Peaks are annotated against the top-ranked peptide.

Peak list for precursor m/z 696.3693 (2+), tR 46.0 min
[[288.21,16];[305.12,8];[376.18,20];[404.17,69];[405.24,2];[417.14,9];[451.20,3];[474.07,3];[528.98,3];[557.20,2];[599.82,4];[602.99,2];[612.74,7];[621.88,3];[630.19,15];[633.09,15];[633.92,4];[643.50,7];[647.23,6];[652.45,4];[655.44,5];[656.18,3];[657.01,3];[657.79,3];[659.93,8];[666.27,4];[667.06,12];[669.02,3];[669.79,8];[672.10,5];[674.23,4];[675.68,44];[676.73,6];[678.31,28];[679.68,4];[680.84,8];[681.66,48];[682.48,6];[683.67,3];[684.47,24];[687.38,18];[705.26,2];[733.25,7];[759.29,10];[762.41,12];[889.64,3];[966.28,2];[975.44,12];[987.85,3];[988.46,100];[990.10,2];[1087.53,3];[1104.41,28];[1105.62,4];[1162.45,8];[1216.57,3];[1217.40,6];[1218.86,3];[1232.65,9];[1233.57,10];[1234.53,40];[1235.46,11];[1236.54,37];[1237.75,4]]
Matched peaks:
* 288.21 = y2
* 376.18 = a1
* 404.17 = b1
* 405.24 = b1 13C
* 417.14 = y3
* 630.19 = b3
* 633.09 = y5
* 633.92 = y5 13C
* 687.38 = p-H2O++
* 759.29 = b4
* 762.41 = y6
* 975.44 = b6
* 988.46 = y8
* 1104.41 = b7
* 1217.40 = b8
Match: [TMTpro]-VPEESEELR, fairly confident
Modifications: a TMTpro tag on the N-terminus
Calculated mass: 1390.7265 Da
Precursor mass error: -1.7 ppm
Matched intensity: 44%
Cleavages seen: 6 of 8
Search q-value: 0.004
Species: Homo sapiens
Neutral mass: 1390.724 Da

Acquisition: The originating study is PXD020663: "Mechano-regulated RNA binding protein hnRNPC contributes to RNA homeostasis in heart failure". Biological source: Homo sapiens. The digest was prepared with trypsin. Instrument and fragmentation method: Orbitrap Fusion Lumos, CID. Expect fragment mass errors of up to 0.5 m/z.